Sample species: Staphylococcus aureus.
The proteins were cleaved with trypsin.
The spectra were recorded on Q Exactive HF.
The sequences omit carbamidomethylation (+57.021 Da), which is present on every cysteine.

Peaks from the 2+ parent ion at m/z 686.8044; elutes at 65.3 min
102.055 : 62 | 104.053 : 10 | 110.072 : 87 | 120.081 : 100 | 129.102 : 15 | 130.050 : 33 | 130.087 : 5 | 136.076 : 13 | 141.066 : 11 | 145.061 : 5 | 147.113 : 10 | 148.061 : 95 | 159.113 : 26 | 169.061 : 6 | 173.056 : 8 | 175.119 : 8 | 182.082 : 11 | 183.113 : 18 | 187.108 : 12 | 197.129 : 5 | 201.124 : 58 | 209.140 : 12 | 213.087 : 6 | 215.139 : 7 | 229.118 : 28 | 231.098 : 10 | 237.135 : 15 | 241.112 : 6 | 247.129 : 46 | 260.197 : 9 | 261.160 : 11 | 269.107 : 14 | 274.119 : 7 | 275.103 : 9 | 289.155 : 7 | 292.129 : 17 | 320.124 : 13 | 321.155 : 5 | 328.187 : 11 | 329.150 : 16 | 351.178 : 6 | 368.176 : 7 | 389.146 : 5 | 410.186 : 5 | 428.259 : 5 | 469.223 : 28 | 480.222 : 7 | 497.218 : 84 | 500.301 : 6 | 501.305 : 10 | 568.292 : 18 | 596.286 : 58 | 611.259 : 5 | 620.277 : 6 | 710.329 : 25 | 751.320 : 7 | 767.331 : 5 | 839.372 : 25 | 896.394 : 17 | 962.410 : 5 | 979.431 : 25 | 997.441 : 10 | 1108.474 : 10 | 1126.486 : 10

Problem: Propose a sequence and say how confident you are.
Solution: DLMHVNEGTEVE, almost certain, 99%

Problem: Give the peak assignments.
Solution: imm E = 102.055 | imm M = 104.053 | imm H = 110.072 | y1-H2O = 130.050 | y1 = 148.061 | a2 = 201.124 | int(HV-CO) = 209.140 | int(TE-H2O) = 213.087 | b2 = 229.118 | int(TE) = 231.098 | int(HV) = 237.135 | int(MH-CO) = 241.112 | y2 = 247.129 | int(MH) = 269.107 | int(HVN) = 351.178 | int(MHV) = 368.176 | a4 = 469.223 | int(HVNE) = 480.222 | b4 = 497.218 | a5 = 568.292 | b5 = 596.286 | b6 = 710.329 | b7 = 839.372 | b8 = 896.394 | b9-H2O = 979.431 | b9 = 997.441 | b10-H2O = 1108.474 | b10 = 1126.486

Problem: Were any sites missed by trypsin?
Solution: Zero.

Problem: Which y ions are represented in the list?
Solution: y1 and y2.

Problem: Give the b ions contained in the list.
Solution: b2, b4, b5, b6, b7, b8, b9 and b10.

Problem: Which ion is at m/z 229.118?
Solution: The peak at m/z 229.118 is assigned to b2, which represents the first 2 residues (DL), charge 1+.